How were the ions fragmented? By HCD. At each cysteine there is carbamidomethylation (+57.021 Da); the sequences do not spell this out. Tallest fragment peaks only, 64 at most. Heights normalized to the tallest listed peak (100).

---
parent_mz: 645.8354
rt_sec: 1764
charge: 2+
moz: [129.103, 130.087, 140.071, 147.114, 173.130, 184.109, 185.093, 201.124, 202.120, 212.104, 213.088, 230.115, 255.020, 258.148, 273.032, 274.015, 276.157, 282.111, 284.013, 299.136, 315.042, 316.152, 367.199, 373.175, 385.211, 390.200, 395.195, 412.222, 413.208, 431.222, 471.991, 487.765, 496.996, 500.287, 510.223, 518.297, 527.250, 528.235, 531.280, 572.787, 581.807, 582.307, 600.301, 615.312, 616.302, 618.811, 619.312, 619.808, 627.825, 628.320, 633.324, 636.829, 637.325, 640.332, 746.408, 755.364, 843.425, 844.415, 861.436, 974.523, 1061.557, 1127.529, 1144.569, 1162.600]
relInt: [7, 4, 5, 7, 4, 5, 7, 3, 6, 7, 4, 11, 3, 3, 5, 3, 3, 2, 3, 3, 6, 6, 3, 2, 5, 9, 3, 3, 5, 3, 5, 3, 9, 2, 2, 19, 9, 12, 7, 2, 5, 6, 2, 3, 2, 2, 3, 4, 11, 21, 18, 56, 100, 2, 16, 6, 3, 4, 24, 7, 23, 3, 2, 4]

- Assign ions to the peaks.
  y1-H2O+ = 129.103, y1-NH3+ = 130.087, y1+ = 147.114, int. SL-CO = 173.130, int. SL = 201.124, a2+ = 202.120, b2-H2O+ = 212.104, b2-NH3+ = 213.088, b2+ = 230.115, y2-H2O+ = 258.148, y2+ = 276.157, b3-H2O+ = 299.136, int. SLD = 316.152, y3-NH3+ = 373.175, y3+ = 390.200, b4-H2O+ = 412.222, b4-NH3+ = 413.208, y7++ = 431.222, y8++ = 487.765, y4-H2O+ = 500.287, y4+ = 518.297, b5-H2O+ = 527.250, b5-NH3+ = 528.235, y9++ = 531.280, b10++ = 572.787, y10++ = 581.807, y10++ 13C = 582.307, y5-H2O+ = 615.312, y5-NH3+ = 616.302, y5+ = 633.324, prec-H2O++ = 636.829, prec-NH3++ = 637.325, b6-H2O+ = 640.332, y6+ = 746.408, b7-H2O+ = 755.364, y7-H2O+ = 843.425, y7-NH3+ = 844.415, y7+ = 861.436, y8+ = 974.523, y9+ = 1061.557, b10-NH3+ = 1127.529, y10+ = 1162.600

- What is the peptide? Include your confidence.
  QTSLDIDKNEK
Est. probability: 99%